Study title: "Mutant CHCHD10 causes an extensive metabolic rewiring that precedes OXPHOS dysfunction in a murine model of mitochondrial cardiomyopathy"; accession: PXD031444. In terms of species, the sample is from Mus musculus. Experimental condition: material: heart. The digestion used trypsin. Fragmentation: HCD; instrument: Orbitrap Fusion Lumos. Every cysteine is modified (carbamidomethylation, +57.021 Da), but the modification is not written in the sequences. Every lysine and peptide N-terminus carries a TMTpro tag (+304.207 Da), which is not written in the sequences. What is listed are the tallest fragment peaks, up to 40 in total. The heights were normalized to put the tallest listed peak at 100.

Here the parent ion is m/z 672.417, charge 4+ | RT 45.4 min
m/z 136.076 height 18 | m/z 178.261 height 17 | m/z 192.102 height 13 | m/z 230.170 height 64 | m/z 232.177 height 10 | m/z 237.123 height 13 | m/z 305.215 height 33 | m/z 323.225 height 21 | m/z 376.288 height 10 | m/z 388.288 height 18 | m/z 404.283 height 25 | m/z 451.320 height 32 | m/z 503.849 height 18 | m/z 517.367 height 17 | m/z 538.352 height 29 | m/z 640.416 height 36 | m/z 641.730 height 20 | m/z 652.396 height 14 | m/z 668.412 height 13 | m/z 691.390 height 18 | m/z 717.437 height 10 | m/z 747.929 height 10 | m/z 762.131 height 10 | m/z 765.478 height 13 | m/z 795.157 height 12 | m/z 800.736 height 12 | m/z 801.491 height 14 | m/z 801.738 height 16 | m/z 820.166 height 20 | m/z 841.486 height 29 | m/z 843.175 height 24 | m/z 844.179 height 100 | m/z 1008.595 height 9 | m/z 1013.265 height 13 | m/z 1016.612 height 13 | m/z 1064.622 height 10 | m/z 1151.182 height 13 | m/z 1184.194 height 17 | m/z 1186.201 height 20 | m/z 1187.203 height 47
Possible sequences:
- VLGKPKQEELNSK	0.90
Modified residues: only the fixed ones; Monoisotopic mass: 2685.6535 Da; Cleavages seen: 7 of 12; Species: Mus musculus; Stretches of unproven order: G3-K4, P5-E9
Peak identities:
m/z 136.076 height 18 ion unknown | m/z 178.261 height 17 ion unknown | m/z 192.102 height 13 ion unknown | m/z 230.170 height 64 ion unknown | m/z 232.177 height 10 ion unknown | m/z 237.123 height 13 ion unknown | m/z 305.215 height 33 ion cleaved tag | m/z 323.225 height 21 ion unknown | m/z 376.288 height 10 ion a1 | m/z 388.288 height 18 ion unknown | m/z 404.283 height 25 ion b1 | m/z 451.320 height 32 ion y1 | m/z 503.849 height 18 ion b4++ | m/z 517.367 height 17 ion b2 | m/z 538.352 height 29 ion y2 | m/z 640.416 height 36 ion unknown | m/z 641.730 height 20 ion unknown | m/z 652.396 height 14 ion y3 | m/z 668.412 height 13 ion unknown | m/z 691.390 height 18 ion unknown | m/z 717.437 height 10 ion unknown | m/z 747.929 height 10 ion unknown | m/z 762.131 height 10 ion unknown | m/z 765.478 height 13 ion y4 | m/z 795.157 height 12 ion unknown | m/z 800.736 height 12 ion unknown | m/z 801.491 height 14 ion unknown | m/z 801.738 height 16 ion unknown | m/z 820.166 height 20 ion unknown | m/z 841.486 height 29 ion unknown | m/z 843.175 height 24 ion unknown | m/z 844.179 height 100 ion unknown | m/z 1008.595 height 9 ion unknown | m/z 1013.265 height 13 ion unknown | m/z 1016.612 height 13 ion unknown | m/z 1064.622 height 10 ion unknown | m/z 1151.182 height 13 ion unknown | m/z 1184.194 height 17 ion unknown | m/z 1186.201 height 20 ion unknown | m/z 1187.203 height 47 ion unknown